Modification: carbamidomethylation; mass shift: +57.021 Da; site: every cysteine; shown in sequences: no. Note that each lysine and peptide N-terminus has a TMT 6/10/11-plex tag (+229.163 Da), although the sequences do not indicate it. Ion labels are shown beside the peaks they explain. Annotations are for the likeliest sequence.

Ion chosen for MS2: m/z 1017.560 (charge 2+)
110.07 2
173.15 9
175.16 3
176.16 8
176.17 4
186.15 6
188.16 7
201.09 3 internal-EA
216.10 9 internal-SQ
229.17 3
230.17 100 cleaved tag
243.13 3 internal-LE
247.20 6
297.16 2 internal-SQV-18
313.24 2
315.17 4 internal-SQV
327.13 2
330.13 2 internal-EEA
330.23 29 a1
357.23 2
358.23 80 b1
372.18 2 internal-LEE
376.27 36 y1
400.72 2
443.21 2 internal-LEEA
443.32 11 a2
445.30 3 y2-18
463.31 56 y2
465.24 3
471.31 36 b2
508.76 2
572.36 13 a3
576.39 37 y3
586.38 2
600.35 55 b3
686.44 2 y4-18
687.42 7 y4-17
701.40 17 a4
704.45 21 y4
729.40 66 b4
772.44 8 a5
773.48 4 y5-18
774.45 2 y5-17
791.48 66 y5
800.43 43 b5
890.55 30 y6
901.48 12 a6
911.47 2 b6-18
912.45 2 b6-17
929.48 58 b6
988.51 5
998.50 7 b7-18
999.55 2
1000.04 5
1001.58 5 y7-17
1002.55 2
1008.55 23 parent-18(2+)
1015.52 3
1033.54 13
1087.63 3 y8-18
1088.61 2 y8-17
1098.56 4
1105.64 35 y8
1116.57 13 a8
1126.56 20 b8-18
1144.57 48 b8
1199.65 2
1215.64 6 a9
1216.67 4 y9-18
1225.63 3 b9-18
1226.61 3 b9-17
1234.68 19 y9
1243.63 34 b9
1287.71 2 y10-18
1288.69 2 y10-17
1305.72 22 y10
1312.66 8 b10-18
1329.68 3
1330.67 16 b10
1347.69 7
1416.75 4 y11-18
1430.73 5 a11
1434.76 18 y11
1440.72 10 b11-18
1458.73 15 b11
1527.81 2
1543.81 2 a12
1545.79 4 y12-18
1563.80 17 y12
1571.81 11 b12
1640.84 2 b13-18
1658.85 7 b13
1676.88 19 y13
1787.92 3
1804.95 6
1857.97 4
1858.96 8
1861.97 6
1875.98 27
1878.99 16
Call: QLEEAESQVSQLSK
Probability correct: 99%
Monoisotopic mass: 2033.1046 Da
Matched intensity: 87%
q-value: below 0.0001
Neutral mass: 2033.105 Da
Order taken from the database: S7-Q8

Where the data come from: Sample: Drosophila melanogaster. Sample conditions: material: embryos; time: 18-24 h after egg laying; extract: anti-HA immunoprecipitation; mixed conditions: BRWD3-HA IP and Oregon-R control IP, 3 replicates each. The protease used was trypsin. Instrument: Orbitrap Fusion, HCD.